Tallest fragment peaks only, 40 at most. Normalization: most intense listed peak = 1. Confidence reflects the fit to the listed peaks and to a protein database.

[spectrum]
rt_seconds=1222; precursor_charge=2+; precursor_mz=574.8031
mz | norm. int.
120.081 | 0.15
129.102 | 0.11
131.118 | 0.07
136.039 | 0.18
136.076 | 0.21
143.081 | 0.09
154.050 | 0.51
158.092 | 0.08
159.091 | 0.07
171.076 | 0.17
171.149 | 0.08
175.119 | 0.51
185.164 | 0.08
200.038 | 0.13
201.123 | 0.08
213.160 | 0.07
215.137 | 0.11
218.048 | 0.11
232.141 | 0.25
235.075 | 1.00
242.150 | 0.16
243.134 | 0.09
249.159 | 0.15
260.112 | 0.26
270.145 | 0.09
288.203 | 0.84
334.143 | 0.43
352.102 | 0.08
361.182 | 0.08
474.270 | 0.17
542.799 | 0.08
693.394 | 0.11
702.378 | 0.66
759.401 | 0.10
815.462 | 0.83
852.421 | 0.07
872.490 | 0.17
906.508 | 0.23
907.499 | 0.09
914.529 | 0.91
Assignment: SM(+15.99)VLEVLEGR (confidence 0.99)
Modified residues: oxidation on M2
Matched intensity: 57%
Backbone bonds with an ion: 7 of 9
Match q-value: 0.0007
Neutral mass: 1147.592 Da
Order taken from the database: S1-M2, E5-V6
Explained peaks: 158.09 is y1-17, 171.08 is b2-64, 175.12 is y1, 185.16 is internal-VL-28, 213.16 is internal-VL, 232.14 is y2, 235.08 is b2, 243.13 is internal-LE, 270.15 is b3-64, 334.14 is b3, 361.18 is y3, 474.27 is y4, 542.80 is precursor-64^2, 702.38 is y6, 815.46 is y7, 914.53 is y8

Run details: Proteolytic enzyme: trypsin. Mass spectrometer: Q Exactive HF. Fragmentation method: HCD.